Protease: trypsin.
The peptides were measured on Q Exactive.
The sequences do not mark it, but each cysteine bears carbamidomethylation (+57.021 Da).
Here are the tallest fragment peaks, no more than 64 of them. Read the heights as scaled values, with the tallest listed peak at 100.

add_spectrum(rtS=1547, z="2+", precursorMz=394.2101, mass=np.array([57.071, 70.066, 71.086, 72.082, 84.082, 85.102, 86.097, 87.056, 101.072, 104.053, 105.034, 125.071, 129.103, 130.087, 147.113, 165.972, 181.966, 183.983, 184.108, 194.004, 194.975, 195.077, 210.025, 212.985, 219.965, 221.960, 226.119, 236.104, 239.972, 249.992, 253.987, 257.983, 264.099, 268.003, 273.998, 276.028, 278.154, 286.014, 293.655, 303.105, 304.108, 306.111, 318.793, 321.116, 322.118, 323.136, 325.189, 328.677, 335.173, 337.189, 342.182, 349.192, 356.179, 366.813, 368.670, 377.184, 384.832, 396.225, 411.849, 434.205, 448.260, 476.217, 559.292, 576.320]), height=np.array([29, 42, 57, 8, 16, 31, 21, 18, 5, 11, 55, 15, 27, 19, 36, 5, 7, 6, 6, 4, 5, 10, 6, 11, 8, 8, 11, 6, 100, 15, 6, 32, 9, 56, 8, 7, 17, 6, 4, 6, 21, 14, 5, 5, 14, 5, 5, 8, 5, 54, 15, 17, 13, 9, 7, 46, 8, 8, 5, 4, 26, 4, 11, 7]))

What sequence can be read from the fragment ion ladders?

Precursor m/z = 394.2101, charge = 2+, neutral mass = 786.406 Da.

From the C-terminus, the y series, with water plus one proton (19.018) as its origin:
y1 147.113: +128.095 = K
y2 278.154: +131.041 = M
y3 349.192: +71.038 = A
y4 448.260: +99.068 = V
y5 576.320: +128.060 = Q
From the final y ion to the whole peptide (MH+): 211.09 = a gap that fits N + P (order open)

Putting the steps together: (211.09 Da)QVAMK. This is not a full sequence.

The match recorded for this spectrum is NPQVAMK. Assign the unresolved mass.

The gap of 211.09 is NP, calculated 211.096.
Its calculated mass is 786.406 Da, and the precursor gives 786.406.

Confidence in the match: near certain
Peak identities: 70.07 -> imm. P | 72.08 -> imm. V | 84.08 -> imm. K-NH3 | 87.06 -> a1 | 101.07 -> imm. Q | 104.05 -> imm. M | 129.10 -> y1-H2O | 130.09 -> y1-NH3 | 147.11 -> y1 | 184.11 -> a2 | 195.08 -> b2-NH3 | 278.15 -> y2 | 323.14 -> b3-NH3 | 325.19 -> internal PQV | 328.68 -> y6-NH3(2+) | 337.19 -> y6(2+) | 349.19 -> y3 | 396.23 -> internal PQVA | 448.26 -> y4 | 559.29 -> y5-NH3 | 576.32 -> y5